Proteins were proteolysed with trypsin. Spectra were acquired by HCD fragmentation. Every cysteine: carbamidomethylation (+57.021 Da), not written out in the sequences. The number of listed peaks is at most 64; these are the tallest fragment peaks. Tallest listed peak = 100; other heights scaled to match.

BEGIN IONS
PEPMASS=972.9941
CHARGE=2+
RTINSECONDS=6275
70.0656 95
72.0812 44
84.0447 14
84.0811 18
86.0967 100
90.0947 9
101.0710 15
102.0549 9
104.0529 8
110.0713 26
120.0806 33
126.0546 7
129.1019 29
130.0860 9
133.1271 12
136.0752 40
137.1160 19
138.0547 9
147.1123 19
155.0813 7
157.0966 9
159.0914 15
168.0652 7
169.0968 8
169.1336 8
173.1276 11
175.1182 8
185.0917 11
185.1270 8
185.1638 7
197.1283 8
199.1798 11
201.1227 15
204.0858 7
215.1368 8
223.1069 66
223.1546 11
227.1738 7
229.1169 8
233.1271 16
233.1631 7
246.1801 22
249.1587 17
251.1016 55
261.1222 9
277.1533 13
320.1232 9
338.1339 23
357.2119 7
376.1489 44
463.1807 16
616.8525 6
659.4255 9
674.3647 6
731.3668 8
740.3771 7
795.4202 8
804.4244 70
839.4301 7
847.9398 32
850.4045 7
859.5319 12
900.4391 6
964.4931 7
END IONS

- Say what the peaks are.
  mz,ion
86.0967,Imm-L/I
70.0656,Imm-P
804.4244,y13++
223.1069,a2+
251.1016,b2+
376.1489,int(PYD)
72.0812,Imm-V
136.0752,Imm-Y
847.9398,y14++
129.1019,y1-H2O+
338.1339,b3+
246.1801,y2+
147.1123,y1+
84.0811,Imm-K-NH3
233.1271,int(PY-CO)
463.1807,int(SPYD)
201.1227,int(SI)
84.0447,Imm-E-H2O
859.5319,y7+
173.1276,int(SI-CO)
185.0917,int(SP)
157.0966,int(SP-CO)
130.0860,y1-NH3+
102.0549,Imm-E
261.1222,int(PY)
320.1232,b3-H2O+
229.1169,int(EV)
104.0529,Imm-M
795.4202,y13-H2O++
357.2119,y3-H2O+
850.4045,b14++
839.4301,y14-NH3++
616.8525,y10++
674.3647,y11++

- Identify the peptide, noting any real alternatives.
  SYSPYDMLESIRKEVK, probability 0.99